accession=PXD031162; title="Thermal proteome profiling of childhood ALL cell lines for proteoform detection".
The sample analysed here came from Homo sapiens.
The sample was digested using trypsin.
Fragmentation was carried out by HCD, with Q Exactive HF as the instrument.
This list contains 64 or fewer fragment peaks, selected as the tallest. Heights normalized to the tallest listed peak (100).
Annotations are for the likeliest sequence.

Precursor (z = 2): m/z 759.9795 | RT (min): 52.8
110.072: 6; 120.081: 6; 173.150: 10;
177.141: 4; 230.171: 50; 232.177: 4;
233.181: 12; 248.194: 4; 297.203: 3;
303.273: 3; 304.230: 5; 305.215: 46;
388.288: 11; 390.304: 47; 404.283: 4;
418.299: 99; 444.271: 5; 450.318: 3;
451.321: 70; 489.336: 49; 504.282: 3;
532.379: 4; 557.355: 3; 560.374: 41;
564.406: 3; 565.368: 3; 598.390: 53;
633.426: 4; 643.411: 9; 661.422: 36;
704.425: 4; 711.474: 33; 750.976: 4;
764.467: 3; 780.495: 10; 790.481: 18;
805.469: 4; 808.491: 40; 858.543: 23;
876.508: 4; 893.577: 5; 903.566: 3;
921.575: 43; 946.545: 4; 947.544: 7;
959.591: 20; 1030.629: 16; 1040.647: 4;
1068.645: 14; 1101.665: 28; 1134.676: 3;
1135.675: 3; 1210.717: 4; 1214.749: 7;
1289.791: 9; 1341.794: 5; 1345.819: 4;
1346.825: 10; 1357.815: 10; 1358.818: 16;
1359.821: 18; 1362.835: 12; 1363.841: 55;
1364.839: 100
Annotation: 451.321 is y1, 598.390 is y2, 711.474 is y3, 858.543 is y4, 959.591 is y5, 1030.629 is y6, 1101.665 is y7, 418.299 is b1, 489.336 is b2, 560.374 is b3, 661.422 is b4, 808.491 is b5, 921.575 is b6, 1068.645 is b7, 643.411 is b4-H2O, 790.481 is b5-H2O, 903.566 is b6-H2O, 390.304 is a1, 532.379 is a3, 633.426 is a4, 780.495 is a5, 893.577 is a6, 1040.647 is a7, 750.976 is precursor-H2O(2+), 120.081 is imm. F, 305.215 is tag ion
Suggested sequence: (+304.21)-IAATFLFK(+304.21)
Posterior probability: 99%
Runners-up: none
Molecular formula: C62[13C]14H121N11[15N]4O16 | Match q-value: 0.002 | From protein: Isopentenyl-diphosphate Delta-isomerase 1 (IDI1, Q13907) | Location: 200-207 | Order taken from the database: none